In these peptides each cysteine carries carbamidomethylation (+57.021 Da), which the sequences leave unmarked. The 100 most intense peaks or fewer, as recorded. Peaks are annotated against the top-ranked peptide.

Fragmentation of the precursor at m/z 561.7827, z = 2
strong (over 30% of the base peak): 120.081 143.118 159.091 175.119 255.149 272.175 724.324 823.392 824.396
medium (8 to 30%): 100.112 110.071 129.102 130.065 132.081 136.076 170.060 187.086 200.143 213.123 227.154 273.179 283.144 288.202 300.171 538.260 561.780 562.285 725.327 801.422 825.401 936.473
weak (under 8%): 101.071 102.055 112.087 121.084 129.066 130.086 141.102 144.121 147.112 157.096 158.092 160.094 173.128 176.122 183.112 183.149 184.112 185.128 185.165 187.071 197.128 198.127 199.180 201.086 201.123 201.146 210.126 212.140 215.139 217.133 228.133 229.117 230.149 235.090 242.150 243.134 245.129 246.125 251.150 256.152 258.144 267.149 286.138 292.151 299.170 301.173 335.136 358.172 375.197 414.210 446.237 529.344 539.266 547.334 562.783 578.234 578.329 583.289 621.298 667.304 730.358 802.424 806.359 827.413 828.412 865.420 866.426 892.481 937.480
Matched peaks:
175.12,y1 +R
375.20,y3 +AE
538.26,y4 +Y
667.30,y5 +E
724.32,y6 +G
823.39,y7 +V
936.47,y8 +I
300.17,b2 +WI
158.09,y1-NH3
358.17,y3-NH3
806.36,y7-NH3
730.36,b6-H2O
272.18,a2
561.78,prec++
129.10,internal-VG-CO
157.10,internal-VG
187.07,internal-GE
201.09,internal-AE
286.14,internal-VGE
102.06,immonium E
112.09,immonium R-NH3
136.08,immonium Y
159.09,immonium W
160.09,immonium W 13C
176.12,y1 13C
273.18,a2 13C
301.17,b2 13C
539.27,y4 13C
562.29,prec++ 13C
562.78,prec++ 13C2
725.33,y6 13C
824.40,y7 13C
825.40,y7 13C2
937.48,y8 13C
Call: WIVGEYAER (0.99)
Mods: none; Monoisotopic mass: 1121.5506 Da; Error: +0.3 ppm; Matched intensity: 53%; Stretches of unproven order: A7-E8

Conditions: The sample derives from Homo sapiens. Sample details: run type: fraction series; strain: HCCLM3; material: cells; health: hepatocellular carcinoma; method: Q Exactive, data-dependent LC-MS/MS. Fragmentation method: HCD.